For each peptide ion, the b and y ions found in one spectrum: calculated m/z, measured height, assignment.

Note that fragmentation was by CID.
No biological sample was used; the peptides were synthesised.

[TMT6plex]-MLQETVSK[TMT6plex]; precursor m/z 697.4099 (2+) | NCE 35
361.211	73	b1
376.276	35	y1
463.308	75	y2
474.295	52	b2
562.376	46	y3
602.353	62	b3
663.424	100	y4
731.396	68	b4
792.466	64	y5
832.444	37	b5
920.525	61	y6
931.512	40	b6
1018.544	25	b7
1033.609	73	y7

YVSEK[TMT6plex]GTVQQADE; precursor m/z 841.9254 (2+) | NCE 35
263.139	5	b2
334.124	2	y3
462.183	19	y4
479.214	5	b4
497.774	3	b7²⁺
590.242	29	y5
602.822	7	y9²⁺
611.337	10	b9²⁺
667.344	13	y10²⁺
675.367	43	b10²⁺
689.310	10	y6
710.859	100	y11²⁺
760.394	21	y12²⁺
768.399	96	b12²⁺
790.358	8	y7
836.472	6	b5
893.493	8	b6
994.541	26	b7
1093.609	91	b8
1204.637	11	y9
1221.668	35	b9
1349.726	2	b10
1420.763	4	b11

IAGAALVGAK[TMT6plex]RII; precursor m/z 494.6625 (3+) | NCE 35
185.128	4	b2
242.150	1	b3
313.187	2	b4
379.776	2	y4²⁺
384.224	3	b5
415.295	2	y5²⁺
443.805	13	y6²⁺
549.882	11	y8²⁺
585.400	19	y9²⁺
596.377	3	b7
619.401	2	b11²⁺
620.919	4	y10²⁺
649.430	100	y11²⁺
675.943	14	b12²⁺
684.948	26	y12²⁺
758.545	1	y4
829.582	1	y5

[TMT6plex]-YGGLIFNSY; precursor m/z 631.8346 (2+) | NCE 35
269.113	21	y2
383.156	15	y3
393.234	6	b1
450.255	3	b2
530.225	42	y4
620.361	15	b4
643.309	9	y5
733.445	100	b5
880.513	48	b6
994.556	39	b7
1081.588	15	b8

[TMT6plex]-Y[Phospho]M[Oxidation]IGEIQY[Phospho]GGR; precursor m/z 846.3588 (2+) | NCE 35
289.162	18	y3
451.692	7	y7²⁺
473.200	39	b1
532.192	39	y4
620.235	18	b2
660.250	19	y5
733.319	42	b3
773.334	100	y6
790.341	27	b4
902.377	11	y7
919.383	69	b5
959.398	71	y8
1032.467	56	b6
1072.482	30	y9
1160.526	30	b7
1219.518	20	y10
1403.556	16	b8
1460.577	3	b9
1517.599	16	b10